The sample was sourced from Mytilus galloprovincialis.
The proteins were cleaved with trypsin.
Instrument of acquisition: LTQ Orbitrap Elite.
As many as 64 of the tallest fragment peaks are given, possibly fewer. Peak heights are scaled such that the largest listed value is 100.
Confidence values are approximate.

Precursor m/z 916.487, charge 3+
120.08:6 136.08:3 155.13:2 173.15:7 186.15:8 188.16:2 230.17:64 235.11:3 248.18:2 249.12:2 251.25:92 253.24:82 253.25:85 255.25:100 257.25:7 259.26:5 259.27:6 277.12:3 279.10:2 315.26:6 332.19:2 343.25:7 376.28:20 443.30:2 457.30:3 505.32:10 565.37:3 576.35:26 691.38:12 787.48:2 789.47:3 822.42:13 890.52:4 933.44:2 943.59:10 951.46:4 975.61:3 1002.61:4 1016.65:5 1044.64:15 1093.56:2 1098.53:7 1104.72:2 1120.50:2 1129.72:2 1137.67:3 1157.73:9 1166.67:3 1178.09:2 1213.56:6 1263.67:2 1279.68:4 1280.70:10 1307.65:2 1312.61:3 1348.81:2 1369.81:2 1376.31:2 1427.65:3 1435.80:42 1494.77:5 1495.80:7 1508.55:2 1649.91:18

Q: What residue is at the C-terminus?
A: K, that is, lysine.

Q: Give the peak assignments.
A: 376.28 y1; 505.32 y2; 576.35 y3; 691.38 y4; 822.42 y5; 951.46 y6; 1098.53 y7; 1213.56 y8; 1427.65 y10; 343.25 b1; 457.30 b2; 943.59 b4; 1044.64 b5; 1157.73 b6; 1435.80 b8; 1649.91 b10; 933.44 y6-H2O; 315.26 a1; 1016.65 a5; 120.08 F immonium; 136.08 Y immonium; 230.17 cleaved tag

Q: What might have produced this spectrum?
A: (tmt)-INK(tmt)ETLYDVDFEMDAEK(tmt) [99%]

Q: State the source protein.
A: VWFD domain-containing protein (MGAL_10B086551, A0A8B6HLW0), residues 152 to 168.

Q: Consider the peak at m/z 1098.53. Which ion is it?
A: At m/z 1098.53: y7, corresponding to the last 7 residues (FEMDAEK), charge 1+.

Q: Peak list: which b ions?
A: b1, b2, b4, b5, b6, b8 and b10.

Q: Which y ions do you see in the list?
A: y1, y2, y3, y4, y5, y6, y7, y8 and y10.